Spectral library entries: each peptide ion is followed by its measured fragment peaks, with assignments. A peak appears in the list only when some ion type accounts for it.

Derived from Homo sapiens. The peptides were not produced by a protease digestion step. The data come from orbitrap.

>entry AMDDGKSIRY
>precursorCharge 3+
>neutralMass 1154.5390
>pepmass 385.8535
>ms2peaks
84.081; 44 "K-NH3 immonium"
86.097; 35 "L/I immonium"
104.053; 27 "M immonium"
136.075; 23 "Y immonium"
175.090; 34 "a2"
182.081; 5 "y1"
186.124; 12 "internal GK"
247.074; 5 "internal MD"
338.186; 8 "y2"
451.263; 11 "y3"
538.297; 100 "y4"
723.412; 54 "y6"
838.435; 47 "y7"
953.454; 65 "y8"
1084.507; 35 "y9"
Confidence in the match: near certain, 99%

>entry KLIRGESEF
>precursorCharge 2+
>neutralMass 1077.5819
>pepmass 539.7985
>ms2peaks
84.044; 9 "E-H2O immonium"
84.081; 86 "K-NH3 immonium"
86.097; 32 "L/I immonium"
102.055; 10 "E immonium"
120.081; 58 "F immonium"
166.086; 65 "y1"
277.117; 15 "y2-H2O"
697.436; 14 "b6"
766.457; 9 "b7-H2O"
767.448; 9 "b7-NH3"
784.465; 9 "b7"
837.410; 61 "y7"
885.511; 40 "a8"
913.511; 100 "b8"
950.494; 68 "y8"
Confidence in the match: near certain, 99%

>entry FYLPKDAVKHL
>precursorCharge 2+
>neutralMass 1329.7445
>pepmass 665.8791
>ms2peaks
110.071; 19 "H immonium"
120.081; 16 "F immonium"
136.076; 24 "Y immonium"
226.155; 7 "internal PK"
269.160; 27 "y2"
283.144; 63 "a2"
311.139; 66 "b2"
397.257; 6 "y3"
424.217; 4 "b3"
445.260; 4 "y8-H2O++"
510.812; 10 "y9++"
511.287; 22 "internal PKDAV"
567.355; 3 "y5"
639.384; 12 "internal PKDAVK"
682.392; 9 "y6"
810.472; 4 "y7"
889.509; 8 "y8-H2O"
907.539; 100 "y8"
934.488; 4 "b8"
1062.581; 4 "b9"
1181.627; 10 "b10-H2O"
Confidence in the match: near certain, 99%

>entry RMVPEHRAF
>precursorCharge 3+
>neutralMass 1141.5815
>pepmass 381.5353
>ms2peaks
102.056; 14 "E immonium"
110.071; 51 "H immonium"
112.087; 9 "R-NH3 immonium"
166.086; 17 "y1"
260.154; 7 "a2"
265.646; 17 "y4++"
288.148; 31 "b2"
359.222; 44 "a3"
387.217; 100 "b3"
393.224; 17 "y3"
484.271; 9 "b4"
530.283; 53 "y4"
585.321; 8 "a5"
613.315; 13 "b5"
641.311; 16 "y5-H2O"
659.328; 24 "y5"
756.378; 17 "y6"
Confidence in the match: near certain, 99%